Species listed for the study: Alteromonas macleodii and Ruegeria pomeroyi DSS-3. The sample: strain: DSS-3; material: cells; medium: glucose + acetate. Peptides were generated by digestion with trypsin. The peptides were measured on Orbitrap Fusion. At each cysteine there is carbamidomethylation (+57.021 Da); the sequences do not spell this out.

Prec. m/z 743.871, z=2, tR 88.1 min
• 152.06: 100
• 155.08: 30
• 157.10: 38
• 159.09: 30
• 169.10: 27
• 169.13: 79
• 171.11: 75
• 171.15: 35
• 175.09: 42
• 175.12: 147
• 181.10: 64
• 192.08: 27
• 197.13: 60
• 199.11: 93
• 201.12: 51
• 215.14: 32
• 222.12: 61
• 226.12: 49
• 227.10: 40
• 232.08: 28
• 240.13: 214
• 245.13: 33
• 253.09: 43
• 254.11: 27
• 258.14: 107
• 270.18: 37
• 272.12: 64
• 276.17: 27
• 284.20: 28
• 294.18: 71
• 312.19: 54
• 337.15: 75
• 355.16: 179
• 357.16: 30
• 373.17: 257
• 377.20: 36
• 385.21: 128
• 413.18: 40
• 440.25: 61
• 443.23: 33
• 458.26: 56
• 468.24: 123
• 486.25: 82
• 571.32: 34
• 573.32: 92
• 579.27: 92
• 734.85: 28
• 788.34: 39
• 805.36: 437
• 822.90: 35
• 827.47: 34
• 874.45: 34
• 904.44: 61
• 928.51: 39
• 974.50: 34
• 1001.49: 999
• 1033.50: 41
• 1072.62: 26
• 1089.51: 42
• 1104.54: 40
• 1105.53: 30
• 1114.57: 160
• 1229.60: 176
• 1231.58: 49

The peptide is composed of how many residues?
12 amino acid residues.

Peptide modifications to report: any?
No, there is none to report.

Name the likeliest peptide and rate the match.
EKDLPVPEWMSR, 99%

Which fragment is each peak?
imm. W at 159.09, int(PV-CO) at 169.13, y1 at 175.12, int(PV) at 197.13, int(PE-CO) at 199.11, int(PE) at 227.10, b2-H2O at 240.13, b2 at 258.14, int(PVP) at 294.18, b3-H2O at 355.16, b3 at 373.17, int(PEW) at 413.18, a4 at 458.26, b4-H2O at 468.24, b4 at 486.25, y4 at 579.27, y6-NH3 at 788.34, y6 at 805.36, y7 at 904.44, y8 at 1001.49, y9 at 1114.57, y10 at 1229.60

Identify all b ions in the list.
b2, b3 and b4.

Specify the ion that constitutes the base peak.
The annotation at m/z 1001.49 is y8, which stands for the last 8 residues (PVPEWMSR), charge 1+.

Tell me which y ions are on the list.
y1, y4, y6, y7, y8, y9 and y10.